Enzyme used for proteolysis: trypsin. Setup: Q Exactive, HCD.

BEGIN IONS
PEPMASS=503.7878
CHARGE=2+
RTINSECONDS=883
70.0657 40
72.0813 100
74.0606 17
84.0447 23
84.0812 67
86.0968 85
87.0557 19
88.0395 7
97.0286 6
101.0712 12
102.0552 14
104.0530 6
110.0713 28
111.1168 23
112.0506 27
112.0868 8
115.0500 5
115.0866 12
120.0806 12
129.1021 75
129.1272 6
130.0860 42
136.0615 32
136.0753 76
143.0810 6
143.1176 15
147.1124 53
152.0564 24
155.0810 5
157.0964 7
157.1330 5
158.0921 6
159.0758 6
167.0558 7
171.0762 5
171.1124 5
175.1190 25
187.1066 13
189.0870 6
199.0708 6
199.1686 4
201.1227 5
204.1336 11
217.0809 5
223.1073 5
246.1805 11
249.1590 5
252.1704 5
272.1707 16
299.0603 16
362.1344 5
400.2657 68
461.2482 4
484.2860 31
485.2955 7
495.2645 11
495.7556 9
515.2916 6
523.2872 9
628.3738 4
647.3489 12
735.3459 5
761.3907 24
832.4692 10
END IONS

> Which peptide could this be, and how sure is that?
RVIDYNVK
Reliability: 95%

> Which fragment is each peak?
mz,ion
72.0813,imm. V
84.0812,imm. K-NH3
86.0968,imm. L/I
87.0557,imm. N
88.0395,imm. D
112.0868,imm. R-NH3
129.1021,y1-H2O+
130.0860,y1-NH3+
136.0753,imm. Y
147.1124,y1+
246.1805,y2+
484.2860,b4+
523.2872,y4+
647.3489,b5+
761.3907,b6+

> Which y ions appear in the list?
y1, y2 and y4.

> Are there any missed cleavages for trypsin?
1: after R1.

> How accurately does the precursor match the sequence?
Calculated m/z 503.7876 implies an error of +0.3 ppm.